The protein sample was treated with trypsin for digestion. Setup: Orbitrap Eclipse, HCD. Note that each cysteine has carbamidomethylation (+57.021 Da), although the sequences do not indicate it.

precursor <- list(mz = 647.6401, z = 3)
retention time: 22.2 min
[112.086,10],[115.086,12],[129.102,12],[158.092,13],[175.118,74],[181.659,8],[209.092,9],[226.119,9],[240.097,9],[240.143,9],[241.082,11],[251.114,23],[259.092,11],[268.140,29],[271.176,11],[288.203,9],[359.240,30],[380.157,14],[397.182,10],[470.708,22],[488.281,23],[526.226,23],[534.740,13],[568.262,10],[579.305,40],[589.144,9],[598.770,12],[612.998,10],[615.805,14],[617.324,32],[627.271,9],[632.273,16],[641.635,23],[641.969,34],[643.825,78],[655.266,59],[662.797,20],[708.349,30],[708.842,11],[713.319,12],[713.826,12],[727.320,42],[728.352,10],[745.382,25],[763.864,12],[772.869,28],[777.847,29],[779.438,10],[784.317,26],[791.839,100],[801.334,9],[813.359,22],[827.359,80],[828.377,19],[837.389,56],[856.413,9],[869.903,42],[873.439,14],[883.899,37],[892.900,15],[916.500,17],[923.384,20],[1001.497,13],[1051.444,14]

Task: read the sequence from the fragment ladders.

In neutral form, the 3+ precursor at m/z 647.6401 has a mass of 1939.898 Da.

y ions: C-terminus first, starting mass water plus a proton (19.018):
y1 175.118: +156.100 = R
y2 288.203: +113.085 = L/I
y3 359.240: +71.037 = A
y4 488.281: +129.041 = E
y5 617.324: +129.043 = E
y6 745.382: +128.058 = Q
y7 873.439: +128.057 = Q
y8 1001.497: +128.058 = Q
Between the last y ion and the whole peptide (MH+): 939.41 = a stretch that the mass alone does not identify

Reading the b ions from the N-terminus, with a proton (1.007) as the start:
b? 268.140: +267.133 = a stretch that the mass alone does not identify
b? 397.182: +129.042 = E
b? 526.226: +129.044 = E
b? 655.266: +129.040 = E
b? 784.317: +129.051 = E

From b 784.317, y 1001.497 and the neutral mass: 156.10 = R

These singly charged ions give only part of the sequence: [267.133]EEEERQQQEEALR. L is written for L/I.

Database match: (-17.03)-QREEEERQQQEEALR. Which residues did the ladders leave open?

Gap 267.133 -> (-17.03)-QR (267.133)
The whole peptide comes to 1939.898 Da, against 1939.898 measured.

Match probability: 99%
Fragment assignments: 791.839 b12++; 827.359 b13++; 643.825 y10++; 175.118 y1; 655.266 b5; 837.389 y13++; 727.320 b11++; 579.305 y9++; 883.899 b14++; 641.969 prec-NH3+++; 617.324 y5; 708.349 y11++; 359.240 y3; 268.140 b2; 772.869 y12++; 784.317 b6; 745.382 y6; 526.226 b4; 641.635 prec-H2O+++; 251.114 b2-NH3; 488.281 y4; 470.708 b7++; 923.384 b7-NH3; 662.797 b10++; 828.377 y13-H2O++; 1051.444 b8-NH3; 380.157 b3-NH3; 873.439 y7; 1001.497 y8; 158.092 y1-NH3; 534.740 b8++; 763.864 y12-H2O++; 598.770 b9++; 271.176 y2-NH3; 241.082 internal EE-H2O; 259.092 internal EE; 397.182 b3; 112.086 imm. R-NH3; 728.352 y6-NH3; 288.203 y2; 240.143 a2; 856.413 y7-NH3; 627.271 a5